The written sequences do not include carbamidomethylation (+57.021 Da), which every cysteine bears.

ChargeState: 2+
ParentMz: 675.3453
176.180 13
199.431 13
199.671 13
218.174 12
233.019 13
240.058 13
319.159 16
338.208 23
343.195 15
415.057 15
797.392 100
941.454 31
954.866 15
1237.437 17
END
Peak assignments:
- 797.392: y(7)
- 338.208: b(3) +[-17.0265]-QIL
- 941.454: b(10)
Proposed peptide: [-17.0265]-QILAGSPGFSSFR 90%
PTMs: cyclisation to pyroglutamate on the N-terminus; Molecular formula: C62H92N16O18; Precursor mass error: -1.1 ppm; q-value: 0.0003; Source protein: Erythroid differentiation-related factor 1 (LOC113495431, A0A7E5VNQ5); Position in protein: 66-78; Species: Trichoplusia ni; Order not shown by the fragments: Q1-L3, A4-S6, P7-S10, S11-R13

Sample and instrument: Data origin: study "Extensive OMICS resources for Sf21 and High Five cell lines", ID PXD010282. The study covers Spodoptera frugiperda and Trichoplusia ni. Sample details: strain: High Five; material: cells; extract: tryptic peptides, high pH reversed-phase prefractionated; method: MaxQuant Andromeda peak list, HCD FTMS. The protease here was trypsin. Peaks come from MaxQuant's processed lists, in which most multiply charged fragments are given as 1+.